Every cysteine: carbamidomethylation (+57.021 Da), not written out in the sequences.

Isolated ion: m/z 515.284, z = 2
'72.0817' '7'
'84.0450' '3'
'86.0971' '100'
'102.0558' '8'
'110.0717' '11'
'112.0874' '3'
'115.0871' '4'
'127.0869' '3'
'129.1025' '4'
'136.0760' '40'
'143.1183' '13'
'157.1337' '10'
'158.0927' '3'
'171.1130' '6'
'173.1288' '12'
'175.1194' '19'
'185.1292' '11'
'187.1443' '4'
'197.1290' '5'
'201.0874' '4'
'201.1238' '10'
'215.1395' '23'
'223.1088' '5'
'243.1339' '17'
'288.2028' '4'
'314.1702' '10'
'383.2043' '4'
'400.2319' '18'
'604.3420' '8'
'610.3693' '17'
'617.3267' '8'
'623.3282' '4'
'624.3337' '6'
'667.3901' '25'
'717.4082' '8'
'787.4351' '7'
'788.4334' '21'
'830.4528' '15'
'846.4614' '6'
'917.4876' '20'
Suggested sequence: LEAVEIAER
Certainty: 98%
Mods: none
Explained intensity: 41%
Backbone bonds with an ion: 4 of 8
Interpreted peaks:
86.0971: immonium L/I
215.1395: a2
175.1194: y1
243.1339: b2
314.1702: b3
102.0558: immonium E
617.3267: y5
787.4351: y7
72.0817: immonium V
158.0927: y1-NH3
112.0874: immonium R-NH3
84.0450: immonium E-H2O
Probably co-isolated: ISYGPLPQR, charge 2, m/z 515.79; its peaks: b2 201.1238, y3 400.2319, y5 610.3693, y6 667.3901, y7 830.4528, y8 917.4876

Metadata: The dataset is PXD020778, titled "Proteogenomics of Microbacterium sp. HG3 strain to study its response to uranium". The sample was sourced from Microbacterium sp. Conditions of this sample: strain: HG3. Digestion was done with trypsin. Mass spectrometer: Q Exactive HF.